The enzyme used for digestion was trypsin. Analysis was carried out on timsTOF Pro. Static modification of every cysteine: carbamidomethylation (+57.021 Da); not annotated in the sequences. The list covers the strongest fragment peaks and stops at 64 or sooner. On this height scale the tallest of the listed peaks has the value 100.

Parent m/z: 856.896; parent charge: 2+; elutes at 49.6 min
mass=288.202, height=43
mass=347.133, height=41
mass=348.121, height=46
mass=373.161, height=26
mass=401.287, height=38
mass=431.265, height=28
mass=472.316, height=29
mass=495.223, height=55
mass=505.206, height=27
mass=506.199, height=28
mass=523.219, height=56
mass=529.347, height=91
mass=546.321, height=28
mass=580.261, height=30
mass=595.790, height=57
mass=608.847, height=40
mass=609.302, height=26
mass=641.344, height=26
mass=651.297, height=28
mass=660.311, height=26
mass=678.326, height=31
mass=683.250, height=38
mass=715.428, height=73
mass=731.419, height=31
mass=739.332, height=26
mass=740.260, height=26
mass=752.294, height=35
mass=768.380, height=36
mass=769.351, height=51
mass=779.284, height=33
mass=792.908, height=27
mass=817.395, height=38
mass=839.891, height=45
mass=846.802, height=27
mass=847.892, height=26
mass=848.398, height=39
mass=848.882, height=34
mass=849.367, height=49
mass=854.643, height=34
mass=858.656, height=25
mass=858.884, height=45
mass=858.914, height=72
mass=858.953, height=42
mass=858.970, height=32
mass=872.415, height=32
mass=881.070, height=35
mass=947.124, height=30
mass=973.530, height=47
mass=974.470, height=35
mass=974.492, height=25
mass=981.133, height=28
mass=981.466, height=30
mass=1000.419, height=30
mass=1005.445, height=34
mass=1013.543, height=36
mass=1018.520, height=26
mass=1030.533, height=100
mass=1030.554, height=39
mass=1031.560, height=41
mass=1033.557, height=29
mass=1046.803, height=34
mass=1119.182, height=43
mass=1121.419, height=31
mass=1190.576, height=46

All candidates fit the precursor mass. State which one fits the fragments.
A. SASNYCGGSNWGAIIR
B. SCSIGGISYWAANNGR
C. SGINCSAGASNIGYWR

A fits best.

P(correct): 0.99
What each peak is: y2+ 288.202, y3+ 401.287, y4+ 472.316, a5+ 495.223, b5-H2O+ 505.206, b5+ 523.219, y5+ 529.347, y11++ 595.790, b6+ 683.250, y6+ 715.428, b7+ 740.260, y14-NH3++ 769.351, b8-H2O+ 779.284, precursor-H2O++ 847.892, precursor-H2O++ 13C 848.398, y9+ 973.530, y10+ 1030.533, y11+ 1190.576